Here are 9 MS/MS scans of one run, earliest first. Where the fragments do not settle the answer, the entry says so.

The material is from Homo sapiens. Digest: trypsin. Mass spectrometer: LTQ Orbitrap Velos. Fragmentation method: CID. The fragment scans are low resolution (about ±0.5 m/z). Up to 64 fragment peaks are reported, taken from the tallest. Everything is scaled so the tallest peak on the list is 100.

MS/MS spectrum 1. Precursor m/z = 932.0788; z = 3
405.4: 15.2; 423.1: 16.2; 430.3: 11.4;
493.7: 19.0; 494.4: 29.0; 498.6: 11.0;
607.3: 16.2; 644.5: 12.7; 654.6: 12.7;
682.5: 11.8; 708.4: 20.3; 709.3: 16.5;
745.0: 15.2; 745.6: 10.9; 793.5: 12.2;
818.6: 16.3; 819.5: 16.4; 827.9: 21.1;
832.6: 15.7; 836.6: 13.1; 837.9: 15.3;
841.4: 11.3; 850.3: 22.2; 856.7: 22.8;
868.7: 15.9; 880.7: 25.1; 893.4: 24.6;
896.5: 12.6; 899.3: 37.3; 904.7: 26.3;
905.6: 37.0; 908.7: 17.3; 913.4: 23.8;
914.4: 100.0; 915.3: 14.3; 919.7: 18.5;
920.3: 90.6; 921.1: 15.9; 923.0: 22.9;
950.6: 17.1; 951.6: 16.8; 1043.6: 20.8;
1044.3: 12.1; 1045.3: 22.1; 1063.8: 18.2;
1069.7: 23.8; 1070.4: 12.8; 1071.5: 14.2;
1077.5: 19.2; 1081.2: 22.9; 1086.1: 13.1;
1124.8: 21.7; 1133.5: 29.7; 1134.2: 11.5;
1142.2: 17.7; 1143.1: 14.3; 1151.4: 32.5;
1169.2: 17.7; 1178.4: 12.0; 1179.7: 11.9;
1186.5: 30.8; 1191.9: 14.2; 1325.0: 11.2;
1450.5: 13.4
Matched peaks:
y3: 423.1
y4: 494.4
y5: 607.3
y6: 708.4
y7: 836.6
y8: 950.6
y20+++: 827.9
b17++: 1043.6
b20++: 1186.5
Potential peptides: {"QPSKEEEEEEEEEQLNQTLAEM[Oxidation]K via the M+1 peak": 0.55, "Q[Deamidated]PSKEEEEEEEEEQLNQTLAEM[Oxidation]K": 0.15, "QPSKEEEEEEEEEQ[Deamidated]LNQTLAEM[Oxidation]K": 0.10, "something unlisted": 0.20}
Organism: Homo sapiens
Neutral mass: 2793.215 Da (M+1 peak)

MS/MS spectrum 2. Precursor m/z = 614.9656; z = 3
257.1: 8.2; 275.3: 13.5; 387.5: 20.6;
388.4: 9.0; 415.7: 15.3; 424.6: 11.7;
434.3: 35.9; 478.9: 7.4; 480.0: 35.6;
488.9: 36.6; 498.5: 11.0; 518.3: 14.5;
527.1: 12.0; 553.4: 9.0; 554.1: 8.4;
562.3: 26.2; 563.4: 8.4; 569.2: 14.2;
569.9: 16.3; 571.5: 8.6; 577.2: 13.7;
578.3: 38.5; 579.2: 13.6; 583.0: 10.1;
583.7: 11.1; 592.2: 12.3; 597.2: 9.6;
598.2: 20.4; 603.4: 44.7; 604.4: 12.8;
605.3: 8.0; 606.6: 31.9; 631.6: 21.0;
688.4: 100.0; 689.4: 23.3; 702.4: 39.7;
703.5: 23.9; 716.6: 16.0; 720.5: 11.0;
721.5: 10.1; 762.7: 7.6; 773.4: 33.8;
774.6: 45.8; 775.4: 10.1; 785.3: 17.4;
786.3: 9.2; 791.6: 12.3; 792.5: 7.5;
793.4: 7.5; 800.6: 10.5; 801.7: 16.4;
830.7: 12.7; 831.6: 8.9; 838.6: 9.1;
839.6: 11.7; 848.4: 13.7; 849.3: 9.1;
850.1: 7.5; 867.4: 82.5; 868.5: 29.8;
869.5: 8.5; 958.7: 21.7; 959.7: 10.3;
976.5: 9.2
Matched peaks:
y8: 867.4
y8++: 434.3
y9++: 498.5
y10++: 527.1
y11++: 562.3
b6: 720.5
b8: 848.4
b9: 976.5
b9++: 488.9
b6-H2O: 702.4
b7-H2O: 773.4
b9-H2O++: 480.0
b5 or b11++: 592.2
b6-H2O isotope: 703.5
b8 isotope: 849.3
y8 isotope: 868.5
Potential peptides: {"EIVHIQAGQC[+45.9877]GN[+0.9840]QIGTK": 0.60, "EIVHIQAGQC[+45.9877]GNQ[+0.9840]IGTK": 0.20, "something unlisted": 0.20}
These differ only in where the modification sits.
Organism: Homo sapiens
Neutral mass: 1841.875 Da

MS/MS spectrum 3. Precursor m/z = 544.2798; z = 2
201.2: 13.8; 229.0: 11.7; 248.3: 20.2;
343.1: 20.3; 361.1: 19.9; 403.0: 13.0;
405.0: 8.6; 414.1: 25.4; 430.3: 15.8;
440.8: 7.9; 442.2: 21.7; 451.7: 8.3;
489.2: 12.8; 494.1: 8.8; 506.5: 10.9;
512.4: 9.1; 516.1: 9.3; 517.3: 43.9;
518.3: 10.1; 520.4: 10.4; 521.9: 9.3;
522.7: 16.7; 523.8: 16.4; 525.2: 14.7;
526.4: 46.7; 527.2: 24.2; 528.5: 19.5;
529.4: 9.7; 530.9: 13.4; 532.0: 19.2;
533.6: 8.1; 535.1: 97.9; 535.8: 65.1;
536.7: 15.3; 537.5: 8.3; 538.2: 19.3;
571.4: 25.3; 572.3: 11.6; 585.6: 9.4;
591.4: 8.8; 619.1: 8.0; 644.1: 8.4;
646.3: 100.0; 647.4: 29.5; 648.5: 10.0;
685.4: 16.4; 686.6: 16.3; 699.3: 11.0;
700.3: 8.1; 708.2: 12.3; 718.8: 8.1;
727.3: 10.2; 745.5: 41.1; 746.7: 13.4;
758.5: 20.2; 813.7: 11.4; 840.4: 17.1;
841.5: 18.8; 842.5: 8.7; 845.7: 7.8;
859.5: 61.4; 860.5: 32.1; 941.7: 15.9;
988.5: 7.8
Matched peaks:
y4: 517.3
y5: 646.3
y6: 745.5
y7: 859.5
y7++: 430.3
b2: 229.0
b3: 343.1
b4: 442.2
b5: 571.4
y7-H2O: 841.5
a2: 201.2
parent-H2O++: 535.1
y4 isotope: 518.3
b5 isotope: 572.3
y5 isotope: 647.4
y7-H2O isotope: 842.5
y7 isotope: 860.5
Potential peptides: {"DLNVEELQK": 0.99}
PTMs: none
Molecular formula: C46H78N12O18
Precursor error: -9.8 ppm
Bond coverage: 4 of 8
Organism: Homo sapiens
Neutral mass: 1086.545 Da
Cleavage: one end was not made by the enzyme

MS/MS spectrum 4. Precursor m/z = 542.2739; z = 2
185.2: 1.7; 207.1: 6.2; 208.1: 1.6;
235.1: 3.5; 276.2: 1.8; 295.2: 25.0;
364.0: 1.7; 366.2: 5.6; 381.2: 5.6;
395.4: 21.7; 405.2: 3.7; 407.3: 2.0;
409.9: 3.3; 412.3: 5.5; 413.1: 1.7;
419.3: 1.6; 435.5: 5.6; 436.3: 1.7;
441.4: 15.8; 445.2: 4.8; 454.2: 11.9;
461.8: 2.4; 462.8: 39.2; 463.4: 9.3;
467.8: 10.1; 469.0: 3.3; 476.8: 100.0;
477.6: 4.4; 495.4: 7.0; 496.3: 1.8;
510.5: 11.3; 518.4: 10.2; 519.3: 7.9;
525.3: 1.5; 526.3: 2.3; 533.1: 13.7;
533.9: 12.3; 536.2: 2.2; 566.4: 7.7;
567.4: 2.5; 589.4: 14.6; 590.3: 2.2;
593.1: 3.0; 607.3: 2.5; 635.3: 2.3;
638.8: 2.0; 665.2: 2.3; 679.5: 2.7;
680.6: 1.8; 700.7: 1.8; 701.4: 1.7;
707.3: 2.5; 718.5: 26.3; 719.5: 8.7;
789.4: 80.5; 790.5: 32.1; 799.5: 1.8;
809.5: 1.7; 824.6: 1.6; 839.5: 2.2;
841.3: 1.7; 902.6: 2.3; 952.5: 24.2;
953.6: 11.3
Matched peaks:
y2: 295.2
y3: 366.2
y4: 495.4
y5: 566.4
y6: 679.5
b3: 405.2
b4: 518.4
b5: 589.4
b6: 718.5
b7: 789.4
b7++: 395.4
b8: 952.5
b8++: 476.8
parent-H2O++: 533.1
y4 isotope: 496.3
y5 isotope: 567.4
b5 isotope: 590.3
b6 isotope: 719.5
b7 isotope: 790.5
b8 isotope: 953.6
Potential peptides: {"M[Oxidation]KEIAEAYL": 0.99}
PTMs: oxidation on M1
Molecular formula: C48H78N10O16S
Precursor error: +1.3 ppm
Bond coverage: 6 of 8
Neutral mass: 1082.533 Da
Cleavage: one end was not made by the enzyme

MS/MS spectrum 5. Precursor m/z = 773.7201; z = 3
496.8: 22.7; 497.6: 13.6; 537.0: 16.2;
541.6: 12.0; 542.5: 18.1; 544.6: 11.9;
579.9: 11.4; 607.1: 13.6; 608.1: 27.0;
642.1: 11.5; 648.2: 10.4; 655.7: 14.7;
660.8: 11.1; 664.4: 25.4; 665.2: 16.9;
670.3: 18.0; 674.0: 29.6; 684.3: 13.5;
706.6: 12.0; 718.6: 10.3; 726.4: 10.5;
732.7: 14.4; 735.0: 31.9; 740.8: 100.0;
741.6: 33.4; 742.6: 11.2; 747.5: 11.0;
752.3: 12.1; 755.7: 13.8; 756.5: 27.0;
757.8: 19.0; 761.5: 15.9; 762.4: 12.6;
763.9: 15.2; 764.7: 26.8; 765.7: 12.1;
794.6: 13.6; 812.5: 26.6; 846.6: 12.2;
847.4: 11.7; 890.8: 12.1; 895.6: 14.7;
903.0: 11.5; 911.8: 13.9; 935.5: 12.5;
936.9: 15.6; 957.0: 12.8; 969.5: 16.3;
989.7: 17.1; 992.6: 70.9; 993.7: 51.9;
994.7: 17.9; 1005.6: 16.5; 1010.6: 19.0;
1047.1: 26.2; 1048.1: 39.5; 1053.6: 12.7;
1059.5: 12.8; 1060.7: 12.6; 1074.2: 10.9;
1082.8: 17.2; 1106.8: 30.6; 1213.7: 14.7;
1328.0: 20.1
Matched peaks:
y7: 794.6
y8: 895.6
y9: 992.6
y10: 1106.8
y20++: 1047.1
b6: 541.6
b11: 1082.8
b12: 1213.7
b13: 1328.0
b15++: 763.9
y9 isotope: 993.7
Potential peptides: {"LIGDAAKN[Deamidated]QVAMNPTNTVFDAK": 0.15, "LIGDAAKNQ[Deamidated]VAMNPTNTVFDAK": 0.10, "LIGDAAKNQVAMN[Deamidated]PTNTVFDAK": 0.05, "something unlisted": 0.70}
These differ only in where the modification sits.
Neutral mass: 2318.138 Da

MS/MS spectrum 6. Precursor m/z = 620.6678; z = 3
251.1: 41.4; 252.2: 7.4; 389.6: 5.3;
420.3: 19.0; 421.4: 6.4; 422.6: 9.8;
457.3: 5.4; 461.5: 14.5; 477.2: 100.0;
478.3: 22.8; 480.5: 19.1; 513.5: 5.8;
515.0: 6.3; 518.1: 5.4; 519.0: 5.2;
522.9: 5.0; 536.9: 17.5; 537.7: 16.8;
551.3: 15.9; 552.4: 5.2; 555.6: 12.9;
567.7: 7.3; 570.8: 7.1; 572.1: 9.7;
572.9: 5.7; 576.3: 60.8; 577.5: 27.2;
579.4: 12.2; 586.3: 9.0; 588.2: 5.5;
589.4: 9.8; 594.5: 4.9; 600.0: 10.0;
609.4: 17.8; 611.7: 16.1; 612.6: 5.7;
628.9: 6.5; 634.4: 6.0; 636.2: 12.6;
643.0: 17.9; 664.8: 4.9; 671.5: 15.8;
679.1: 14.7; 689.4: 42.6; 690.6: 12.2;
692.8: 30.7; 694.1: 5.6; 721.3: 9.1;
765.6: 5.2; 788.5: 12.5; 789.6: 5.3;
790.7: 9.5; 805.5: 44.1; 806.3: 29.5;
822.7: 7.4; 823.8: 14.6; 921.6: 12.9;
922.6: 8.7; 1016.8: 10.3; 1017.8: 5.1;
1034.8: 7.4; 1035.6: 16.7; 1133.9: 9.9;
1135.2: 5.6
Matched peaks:
y4: 420.3
y5: 477.2
y6: 576.3
y7: 689.4
y8: 788.5
y15++: 805.5
b2: 251.1
b8++: 480.5
b9++: 536.9
b10++: 586.3
b11++: 643.0
b12++: 692.8
b13++: 721.3
y4 isotope: 421.4
y5 isotope: 478.3
y7 isotope: 690.6
y8 isotope: 789.6
Potential peptides: {"LDKSQIHDIVLVGGSTR with a sodium ion in place of a proton (+21.982 Da); the site is not settled": 0.90}
Organism: Homo sapiens
Neutral mass: 1858.982 Da

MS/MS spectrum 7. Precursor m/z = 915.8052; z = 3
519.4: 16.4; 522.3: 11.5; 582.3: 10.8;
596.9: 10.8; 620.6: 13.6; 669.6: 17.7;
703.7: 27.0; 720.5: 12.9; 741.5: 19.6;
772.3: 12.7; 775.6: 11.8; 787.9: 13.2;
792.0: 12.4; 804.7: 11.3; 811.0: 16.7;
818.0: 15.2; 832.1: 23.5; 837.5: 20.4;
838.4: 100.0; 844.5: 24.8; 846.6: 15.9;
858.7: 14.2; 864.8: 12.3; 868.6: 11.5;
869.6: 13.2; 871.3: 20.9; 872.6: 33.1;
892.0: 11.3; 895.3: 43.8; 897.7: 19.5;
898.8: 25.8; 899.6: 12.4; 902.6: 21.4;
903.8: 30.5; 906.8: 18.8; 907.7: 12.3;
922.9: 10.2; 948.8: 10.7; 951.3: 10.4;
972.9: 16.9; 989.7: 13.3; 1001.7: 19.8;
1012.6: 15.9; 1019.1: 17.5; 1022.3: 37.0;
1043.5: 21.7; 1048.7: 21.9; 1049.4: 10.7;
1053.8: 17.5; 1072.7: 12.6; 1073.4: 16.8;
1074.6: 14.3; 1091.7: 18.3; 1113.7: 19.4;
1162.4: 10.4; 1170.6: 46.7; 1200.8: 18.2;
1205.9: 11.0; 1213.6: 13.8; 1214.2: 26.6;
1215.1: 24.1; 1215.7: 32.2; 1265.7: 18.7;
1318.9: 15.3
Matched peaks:
y5: 519.4
y7: 703.7
y9: 902.6
y10: 1001.7
y11: 1072.7
y13: 1200.8
b8: 897.7
b9: 1012.6
b16++: 837.5
b18++: 922.9
b20++: 1022.3
b23++: 1170.6
b24++: 1214.2
Potential peptides: {"ELN[Deamidated]KSINPDEAVAYGAAVQAAILSGDK": 0.35, "ELNKSIN[Deamidated]PDEAVAYGAAVQAAILSGDK": 0.25, "something unlisted": 0.40}
These differ only in where the modification sits.
Neutral mass: 2744.394 Da

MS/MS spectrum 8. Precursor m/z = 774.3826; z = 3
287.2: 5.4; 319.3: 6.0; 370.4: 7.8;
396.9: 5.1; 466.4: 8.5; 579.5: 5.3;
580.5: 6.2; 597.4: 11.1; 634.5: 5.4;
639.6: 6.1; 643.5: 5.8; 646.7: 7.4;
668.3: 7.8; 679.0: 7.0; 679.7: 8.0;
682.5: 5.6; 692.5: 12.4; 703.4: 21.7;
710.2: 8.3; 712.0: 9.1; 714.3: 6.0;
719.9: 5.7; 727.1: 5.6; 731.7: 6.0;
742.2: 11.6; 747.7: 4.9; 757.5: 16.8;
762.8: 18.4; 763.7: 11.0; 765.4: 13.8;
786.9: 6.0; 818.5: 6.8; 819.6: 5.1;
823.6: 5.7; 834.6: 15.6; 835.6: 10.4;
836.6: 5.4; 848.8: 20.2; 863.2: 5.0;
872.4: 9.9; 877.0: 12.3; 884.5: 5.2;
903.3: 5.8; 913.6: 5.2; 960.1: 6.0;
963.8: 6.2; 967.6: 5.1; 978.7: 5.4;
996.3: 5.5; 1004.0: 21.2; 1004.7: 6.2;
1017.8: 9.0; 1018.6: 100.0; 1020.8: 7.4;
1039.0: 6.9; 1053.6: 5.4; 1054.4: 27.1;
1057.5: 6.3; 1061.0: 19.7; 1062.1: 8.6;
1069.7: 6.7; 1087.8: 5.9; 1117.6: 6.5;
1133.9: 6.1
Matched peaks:
y3: 319.3
y4: 466.4
y5: 579.5
y6: 692.5
y8: 834.6
y9: 963.8
y20++: 1004.0
y21++: 1061.0
b18++: 872.4
y8 isotope: 835.6
Potential peptides: {"SINPDEAVAYGAAVQ[Deamidated]AAILM[Oxidation]GDK": 0.90}
PTMs: deamidation on Q15 and oxidation on M20
Molecular formula: C100H161N25O36S
Precursor error: +0.1 ppm
Bond coverage: 8 of 22
Neutral mass: 2320.126 Da

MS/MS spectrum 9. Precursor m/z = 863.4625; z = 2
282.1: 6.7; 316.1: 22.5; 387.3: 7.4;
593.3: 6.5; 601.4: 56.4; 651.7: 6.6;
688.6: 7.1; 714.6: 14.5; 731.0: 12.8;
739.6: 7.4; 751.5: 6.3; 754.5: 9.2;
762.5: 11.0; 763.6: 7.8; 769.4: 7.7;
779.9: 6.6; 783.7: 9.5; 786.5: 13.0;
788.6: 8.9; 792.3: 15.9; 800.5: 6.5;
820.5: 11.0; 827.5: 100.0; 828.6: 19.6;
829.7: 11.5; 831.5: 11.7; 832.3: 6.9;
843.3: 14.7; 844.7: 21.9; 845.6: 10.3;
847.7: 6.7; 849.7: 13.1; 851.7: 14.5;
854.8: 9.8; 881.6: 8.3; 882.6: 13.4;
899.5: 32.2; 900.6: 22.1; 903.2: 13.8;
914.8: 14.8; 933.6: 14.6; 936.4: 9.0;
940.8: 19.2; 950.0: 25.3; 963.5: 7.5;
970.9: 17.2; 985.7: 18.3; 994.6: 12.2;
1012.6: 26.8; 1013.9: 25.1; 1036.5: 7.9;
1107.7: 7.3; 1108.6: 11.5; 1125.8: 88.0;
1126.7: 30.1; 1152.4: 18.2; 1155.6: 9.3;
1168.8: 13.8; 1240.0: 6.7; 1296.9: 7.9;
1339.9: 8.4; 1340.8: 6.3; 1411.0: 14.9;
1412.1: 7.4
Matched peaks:
y3: 316.1
y4: 387.3
y6: 601.4
y7: 714.6
y8: 827.5
y9: 940.8
y11: 1168.8
y12: 1296.9
b7: 786.5
b8: 899.5
b9: 1012.6
b10: 1125.8
b12: 1339.9
b13: 1411.0
b7-NH3: 769.4
b8-H2O: 881.6
b8-NH3: 882.6
b9-H2O: 994.6
b10-H2O: 1107.7
b10-NH3: 1108.6
parent-H2O++: 854.8
y8 isotope: 828.6
b8 isotope: 900.6
b10 isotope: 1126.7
b12 isotope: 1340.8
b13 isotope: 1412.1
Potential peptides: {"SENVQDLLLLDVAPLS": 0.99}
PTMs: none
Molecular formula: C76H128N18O27
Precursor error: -5.3 ppm
Bond coverage: 8 of 15
Organism: Homo sapiens
Neutral mass: 1724.910 Da
Cleavage: one end was not made by the enzyme